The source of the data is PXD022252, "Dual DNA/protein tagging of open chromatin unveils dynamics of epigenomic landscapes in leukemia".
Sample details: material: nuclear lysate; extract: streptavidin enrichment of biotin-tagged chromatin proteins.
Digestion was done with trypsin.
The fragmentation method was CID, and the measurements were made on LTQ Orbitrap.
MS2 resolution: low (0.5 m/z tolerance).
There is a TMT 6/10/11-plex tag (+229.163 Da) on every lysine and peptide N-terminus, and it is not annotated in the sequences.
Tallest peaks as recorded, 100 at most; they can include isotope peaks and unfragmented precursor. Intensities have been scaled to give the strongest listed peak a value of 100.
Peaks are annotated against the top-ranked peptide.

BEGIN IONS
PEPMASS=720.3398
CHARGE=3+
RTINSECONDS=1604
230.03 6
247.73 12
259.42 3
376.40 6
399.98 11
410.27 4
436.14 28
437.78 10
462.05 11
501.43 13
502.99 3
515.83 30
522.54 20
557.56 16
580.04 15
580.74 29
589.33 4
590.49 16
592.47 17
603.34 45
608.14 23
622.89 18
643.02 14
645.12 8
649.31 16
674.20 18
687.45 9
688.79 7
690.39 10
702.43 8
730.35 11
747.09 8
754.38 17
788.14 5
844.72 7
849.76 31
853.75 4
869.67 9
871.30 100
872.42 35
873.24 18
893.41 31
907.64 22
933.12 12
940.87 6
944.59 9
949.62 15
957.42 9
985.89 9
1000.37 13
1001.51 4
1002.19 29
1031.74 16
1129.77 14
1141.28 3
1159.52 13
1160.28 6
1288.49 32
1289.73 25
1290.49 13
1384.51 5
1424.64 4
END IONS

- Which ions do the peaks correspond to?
  y8++ = 436.14 | y4 = 462.05 | b8++ = 580.74 | y5 = 590.49 | b3 = 603.34 | b9++ = 645.12 | y11-H2O++ = 649.31 | y6 = 687.45 | y13++ = 730.35 | b13++ = 849.76 | y8 = 871.30 | y8 isotope = 872.42 | b15++ = 949.62 | y9 = 1000.37 | y9 isotope = 1001.51 | y10 = 1129.77 | b8 = 1159.52 | b9 = 1288.49

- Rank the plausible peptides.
    DEEPSGWEEPSPQSISR 99%

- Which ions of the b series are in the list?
  b3, b8, b9, b13 and b15.

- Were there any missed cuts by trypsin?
  No missed sites.